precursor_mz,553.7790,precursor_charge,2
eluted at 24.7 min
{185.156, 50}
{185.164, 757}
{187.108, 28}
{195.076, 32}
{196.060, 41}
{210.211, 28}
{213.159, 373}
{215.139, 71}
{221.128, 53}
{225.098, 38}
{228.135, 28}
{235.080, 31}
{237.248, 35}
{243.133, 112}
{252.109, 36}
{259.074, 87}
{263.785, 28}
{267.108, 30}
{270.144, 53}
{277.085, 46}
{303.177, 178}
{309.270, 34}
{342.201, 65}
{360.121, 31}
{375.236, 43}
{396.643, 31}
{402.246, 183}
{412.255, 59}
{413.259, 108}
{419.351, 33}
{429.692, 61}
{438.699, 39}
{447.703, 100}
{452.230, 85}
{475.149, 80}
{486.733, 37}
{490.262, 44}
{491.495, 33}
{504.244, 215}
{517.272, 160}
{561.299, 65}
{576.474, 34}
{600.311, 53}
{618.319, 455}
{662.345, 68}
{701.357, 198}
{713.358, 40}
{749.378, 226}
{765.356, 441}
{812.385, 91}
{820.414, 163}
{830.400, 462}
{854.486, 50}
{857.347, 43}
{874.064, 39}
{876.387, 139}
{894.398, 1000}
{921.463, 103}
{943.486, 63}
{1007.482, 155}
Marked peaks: 303.177 (y2+ +QR), 402.246 (y3+ +V), 517.272 (y4+ +D), 618.319 (y5+ +T), 765.356 (y6+ +M[Oxidation]), 894.398 (y7+ +E), 447.703 (y7++), 1007.482 (y8+ +L), 504.244 (y8++), 213.159 (b2+ +VL), 342.201 (b3+ +E), 600.311 (y5-H2O+), 701.357 (y6-CH4SO+), 830.400 (y7-CH4SO+), 876.387 (y7-H2O+), 438.699 (y7-H2O++), 943.486 (y8-CH4SO+), 185.164 (a2+), 215.139 (internal LE-CO), 228.135 (internal VQ), 243.133 (internal LE), 259.074 (internal EM[Oxidation]-H2O), 277.085 (internal EM[Oxidation])
Proposed sequence: VLEM[Oxidation]TDVQR, very strong
Modified residues: oxidation on M4
Chemical formula: C45H79N13O17S
Calculated mass: 1105.5438 Da
Error: -0.3 ppm
Explained intensity: 72%
Backbone bonds with an ion: 7 of 8
From protein: MICOS complex subunit MIC12 (CTHT_0051960, G0SDJ0)
Protein positions: 279-287
Measured neutral mass: 1105.543 Da
Residues whose order the peaks leave open: Q8-R9

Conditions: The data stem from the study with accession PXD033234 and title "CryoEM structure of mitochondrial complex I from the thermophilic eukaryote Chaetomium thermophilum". Species of origin: Thermochaetoides thermophila. Sample details: material: purified mitochondrial complex I. The protein sample was treated with trypsin for digestion. Setup: Orbitrap Fusion Lumos, HCD.